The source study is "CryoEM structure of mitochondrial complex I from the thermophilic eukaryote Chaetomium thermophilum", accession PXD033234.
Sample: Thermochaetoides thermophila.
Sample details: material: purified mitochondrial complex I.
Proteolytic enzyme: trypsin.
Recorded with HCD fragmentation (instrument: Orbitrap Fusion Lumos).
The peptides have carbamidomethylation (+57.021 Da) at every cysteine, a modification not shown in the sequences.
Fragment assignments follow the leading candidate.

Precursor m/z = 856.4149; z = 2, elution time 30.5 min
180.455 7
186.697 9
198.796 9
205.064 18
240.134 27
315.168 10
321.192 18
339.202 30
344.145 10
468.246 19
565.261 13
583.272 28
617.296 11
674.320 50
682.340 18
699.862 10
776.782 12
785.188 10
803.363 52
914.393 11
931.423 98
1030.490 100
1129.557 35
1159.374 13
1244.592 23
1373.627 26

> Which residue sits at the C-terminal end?
Arginine, i.e. R.

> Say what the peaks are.
240.134 is b(2) | 321.192 is b(3)-H2O | 339.202 is b(3) | 344.145 is VED internal | 468.246 is b(4) | 565.261 is b(5)-H2O | 583.272 is b(5) | 617.296 is y(6) | 674.320 is y(7) | 682.340 is b(6) | 803.363 is y(8) | 914.393 is y(9)-NH3 | 931.423 is y(9) | 1030.490 is y(10) | 1129.557 is y(11) | 1244.592 is y(12) | 1373.627 is y(13)

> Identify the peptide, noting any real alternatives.
(pyro)-QKVEDVVQEGGNEAAR [0.99]

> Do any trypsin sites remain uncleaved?
1: after K2.

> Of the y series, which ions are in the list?
y6, y7, y8, y9, y10, y11, y12 and y13.

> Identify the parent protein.
Maintenance of telomere capping protein 1 (CTHT_0074470, G0SI47, Chaetomium thermophilum), residues 493 to 508.